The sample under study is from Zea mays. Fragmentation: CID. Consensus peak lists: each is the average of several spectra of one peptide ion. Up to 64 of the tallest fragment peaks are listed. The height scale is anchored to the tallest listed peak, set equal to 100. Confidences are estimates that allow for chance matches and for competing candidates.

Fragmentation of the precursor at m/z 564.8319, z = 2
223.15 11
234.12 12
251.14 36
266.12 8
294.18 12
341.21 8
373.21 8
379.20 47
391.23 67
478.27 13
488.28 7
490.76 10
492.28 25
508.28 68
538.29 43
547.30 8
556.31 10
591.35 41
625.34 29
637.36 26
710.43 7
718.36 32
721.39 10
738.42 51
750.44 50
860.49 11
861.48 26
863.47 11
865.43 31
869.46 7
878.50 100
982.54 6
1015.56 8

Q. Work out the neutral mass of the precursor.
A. 1127.649 Da, the result of (m/z minus 1.00728) times 2.

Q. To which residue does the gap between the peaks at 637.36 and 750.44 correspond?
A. The difference is 113.08, which corresponds to leucine or isoleucine (L/I), residue mass 113.08.

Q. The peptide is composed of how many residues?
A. 9 residues long.

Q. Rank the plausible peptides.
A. LHQIVFPFK, near certain

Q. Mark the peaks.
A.
m/z 223.15: a2
m/z 251.14: b2
m/z 266.12: internal HQ
m/z 294.18: y2
m/z 341.21: internal QIV
m/z 373.21: y3-H2O
m/z 379.20: b3
m/z 391.23: y3
m/z 478.27: internal HQIV
m/z 488.28: internal QIVF
m/z 492.28: b4
m/z 508.28: y8++
m/z 538.29: y4
m/z 556.31: precursor-NH3++
m/z 591.35: b5
m/z 637.36: y5
m/z 710.43: a6
m/z 721.39: b6-NH3
m/z 738.42: b6
m/z 750.44: y6
m/z 861.48: y7-NH3
m/z 878.50: y7
m/z 982.54: b8
m/z 1015.56: y8